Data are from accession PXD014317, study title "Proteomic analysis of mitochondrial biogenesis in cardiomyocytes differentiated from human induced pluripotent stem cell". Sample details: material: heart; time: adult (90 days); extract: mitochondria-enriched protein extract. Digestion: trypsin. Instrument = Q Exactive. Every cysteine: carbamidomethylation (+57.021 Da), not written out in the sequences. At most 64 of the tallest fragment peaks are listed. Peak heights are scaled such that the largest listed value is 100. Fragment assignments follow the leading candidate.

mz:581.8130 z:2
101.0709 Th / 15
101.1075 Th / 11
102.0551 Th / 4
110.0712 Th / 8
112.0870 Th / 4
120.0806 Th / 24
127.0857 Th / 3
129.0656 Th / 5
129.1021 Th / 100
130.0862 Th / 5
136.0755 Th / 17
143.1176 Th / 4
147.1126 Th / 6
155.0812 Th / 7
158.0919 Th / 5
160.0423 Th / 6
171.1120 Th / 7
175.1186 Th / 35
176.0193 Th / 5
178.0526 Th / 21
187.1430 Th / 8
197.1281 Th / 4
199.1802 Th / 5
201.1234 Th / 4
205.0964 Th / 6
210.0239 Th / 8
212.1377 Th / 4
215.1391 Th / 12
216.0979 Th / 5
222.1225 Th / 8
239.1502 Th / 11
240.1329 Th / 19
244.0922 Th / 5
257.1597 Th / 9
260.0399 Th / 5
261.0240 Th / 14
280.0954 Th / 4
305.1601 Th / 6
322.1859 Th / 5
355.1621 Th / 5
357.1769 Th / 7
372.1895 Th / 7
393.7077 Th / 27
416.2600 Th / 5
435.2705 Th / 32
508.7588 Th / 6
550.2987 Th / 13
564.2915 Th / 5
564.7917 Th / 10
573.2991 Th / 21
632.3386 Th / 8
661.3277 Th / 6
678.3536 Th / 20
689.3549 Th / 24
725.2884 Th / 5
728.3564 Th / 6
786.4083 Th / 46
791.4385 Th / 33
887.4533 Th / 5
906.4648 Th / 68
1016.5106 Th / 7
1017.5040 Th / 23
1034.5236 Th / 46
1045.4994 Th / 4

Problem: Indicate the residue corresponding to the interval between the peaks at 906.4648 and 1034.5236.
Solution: The peaks are 128.0588 apart, matching glutamine (Q) with residue mass 128.0586.

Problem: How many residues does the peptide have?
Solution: A total of 9 residues.

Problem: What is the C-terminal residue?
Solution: R, arginine.

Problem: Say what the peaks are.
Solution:
101.0709: immonium Q
101.1075: a1
112.0870: immonium R-NH3
120.0806: immonium F
158.0919: y1-NH3
175.1186: y1
216.0979: int. QD-CO
239.1502: b2-H2O
240.1329: b2-NH3
244.0922: int. QD
257.1597: b2
305.1601: y2-NH3
322.1859: y2
355.1621: b3-NH3
357.1769: int. QDL
372.1895: b3
435.2705: y3
508.7588: y8-H2O++
550.2987: y4
573.2991: parent-NH3++
661.3277: y5-NH3
678.3536: y5
728.3564: b6
791.4385: y6
906.4648: y7
1016.5106: y8-H2O
1017.5040: y8-NH3
1034.5236: y8

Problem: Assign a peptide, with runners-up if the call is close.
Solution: KQDLQDLFR 99%

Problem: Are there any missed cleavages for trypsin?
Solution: Cleavage was missed after K1, for a total of 1.

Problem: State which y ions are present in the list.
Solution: y1, y2, y3, y4, y5, y6, y7 and y8.

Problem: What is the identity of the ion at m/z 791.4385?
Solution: The peak at m/z 791.4385 is y6: the last 6 residues (LQDLFR), charge 1+.

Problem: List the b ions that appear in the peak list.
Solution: b2, b3 and b6.